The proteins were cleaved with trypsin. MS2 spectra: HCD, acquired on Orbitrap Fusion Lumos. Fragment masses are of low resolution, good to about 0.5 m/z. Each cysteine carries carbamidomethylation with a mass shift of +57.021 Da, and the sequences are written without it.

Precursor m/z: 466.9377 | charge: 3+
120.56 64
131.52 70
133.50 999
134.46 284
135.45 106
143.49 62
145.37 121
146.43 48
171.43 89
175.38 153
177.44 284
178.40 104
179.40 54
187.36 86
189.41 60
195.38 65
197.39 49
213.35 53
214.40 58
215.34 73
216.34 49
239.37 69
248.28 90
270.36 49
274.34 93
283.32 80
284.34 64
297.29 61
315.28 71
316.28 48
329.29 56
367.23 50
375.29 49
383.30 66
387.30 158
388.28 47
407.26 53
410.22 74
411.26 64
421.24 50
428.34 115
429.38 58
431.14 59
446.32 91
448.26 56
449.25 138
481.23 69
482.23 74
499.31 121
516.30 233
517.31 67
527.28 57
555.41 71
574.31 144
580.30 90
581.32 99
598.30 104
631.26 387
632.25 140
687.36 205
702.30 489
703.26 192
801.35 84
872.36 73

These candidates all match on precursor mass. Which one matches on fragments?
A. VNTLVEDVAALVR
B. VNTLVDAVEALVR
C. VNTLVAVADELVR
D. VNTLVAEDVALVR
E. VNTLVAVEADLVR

Select C (VNTLVAVADELVR). Matching b and y ions: 8 for A, 8 for B, 14 for C, 10 for D and 11 for E.

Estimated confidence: very strong
Assigned peaks:
274.34  y2
315.28  b3
387.30  y3
388.28  y3 iso1
410.22  b4-H2O
428.34  b4
499.31  y4-NH3 or a5
516.30  y4
517.31  y4 iso1
527.28  b5
580.30  b6-H2O
598.30  b6
631.26  y5
632.25  y5 iso1
702.30  y6
703.26  y6 iso1
801.35  y7
872.36  y8